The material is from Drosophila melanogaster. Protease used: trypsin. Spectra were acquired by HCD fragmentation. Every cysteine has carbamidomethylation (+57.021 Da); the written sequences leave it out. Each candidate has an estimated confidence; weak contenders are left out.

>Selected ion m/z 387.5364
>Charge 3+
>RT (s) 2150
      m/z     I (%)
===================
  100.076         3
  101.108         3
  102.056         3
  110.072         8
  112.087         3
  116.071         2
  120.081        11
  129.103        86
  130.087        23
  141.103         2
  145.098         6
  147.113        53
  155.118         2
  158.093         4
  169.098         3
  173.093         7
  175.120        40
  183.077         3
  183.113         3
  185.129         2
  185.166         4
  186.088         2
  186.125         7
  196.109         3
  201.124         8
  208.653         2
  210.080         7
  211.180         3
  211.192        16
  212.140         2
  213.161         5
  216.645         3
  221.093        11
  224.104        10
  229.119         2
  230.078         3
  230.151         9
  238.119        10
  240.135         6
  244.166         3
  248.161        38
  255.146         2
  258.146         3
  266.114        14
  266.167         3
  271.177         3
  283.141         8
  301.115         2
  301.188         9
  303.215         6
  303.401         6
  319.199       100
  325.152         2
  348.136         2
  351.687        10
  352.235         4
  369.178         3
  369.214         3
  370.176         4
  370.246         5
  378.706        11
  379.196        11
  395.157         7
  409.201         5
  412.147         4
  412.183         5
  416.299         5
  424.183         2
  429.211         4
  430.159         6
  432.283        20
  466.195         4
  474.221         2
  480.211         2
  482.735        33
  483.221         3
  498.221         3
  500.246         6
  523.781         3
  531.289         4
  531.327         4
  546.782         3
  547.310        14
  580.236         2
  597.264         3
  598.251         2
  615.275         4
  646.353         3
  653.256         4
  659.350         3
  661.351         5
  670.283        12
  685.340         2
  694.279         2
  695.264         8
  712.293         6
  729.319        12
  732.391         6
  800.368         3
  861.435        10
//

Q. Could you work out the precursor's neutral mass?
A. Subtract 1.00728 from the m/z and multiply the result by 3: 1159.587 Da.

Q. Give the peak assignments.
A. 147.113 y1 +K, 248.161 y2 +T, 319.199 y3 +A, 432.283 y4 +I, 216.645 y4^2, 547.310 y5 +D, 661.351 y6 +N, 732.391 y7 +A, 861.435 y8 +E, 523.781 y10^2 +GK, 429.211 b4, 500.246 b5 +A, 729.319 b7 +ND, 129.103 y1-H2O, 130.087 y1-NH3, 230.151 y2-H2O, 116.071 y2-NH3^2, 301.188 y3-H2O, 283.141 b3-NH3, 412.183 b4-NH3, 483.221 b5-NH3, 597.264 b6-NH3, 712.293 b7-NH3, 301.115 internal-AND, 430.159 internal-EAND, 101.108 K immonium, 102.056 E immonium

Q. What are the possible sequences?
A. NGKEANDIATK - confident, 99%